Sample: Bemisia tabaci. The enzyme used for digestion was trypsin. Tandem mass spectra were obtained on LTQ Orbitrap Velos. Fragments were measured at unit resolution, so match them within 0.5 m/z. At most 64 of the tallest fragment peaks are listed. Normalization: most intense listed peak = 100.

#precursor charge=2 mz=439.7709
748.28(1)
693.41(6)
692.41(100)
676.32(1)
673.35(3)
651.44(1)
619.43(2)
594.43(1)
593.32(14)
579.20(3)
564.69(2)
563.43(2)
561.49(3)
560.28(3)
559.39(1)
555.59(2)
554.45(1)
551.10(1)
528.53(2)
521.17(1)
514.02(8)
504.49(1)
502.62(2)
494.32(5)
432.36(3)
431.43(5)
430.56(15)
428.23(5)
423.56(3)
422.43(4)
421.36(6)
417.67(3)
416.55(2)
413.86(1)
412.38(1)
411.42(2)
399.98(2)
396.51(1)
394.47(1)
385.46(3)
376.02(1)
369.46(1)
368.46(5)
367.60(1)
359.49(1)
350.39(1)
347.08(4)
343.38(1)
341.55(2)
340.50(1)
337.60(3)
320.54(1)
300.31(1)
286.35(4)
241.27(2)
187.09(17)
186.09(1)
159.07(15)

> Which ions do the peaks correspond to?
494.32 = y(4), 593.32 = y(5), 692.41 = y(6), 187.09 = b(2), 159.07 = a(2), 430.56 = precursor-H2O 2+, 594.43 = y(5) isotope, 693.41 = y(6) isotope

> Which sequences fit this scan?
SVVVYALK
Probability correct: 98%

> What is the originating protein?
1,4-alpha-glucan branching enzyme (BEMITA_LOCUS1616, A0A9P0EWG5), residues 685 to 692.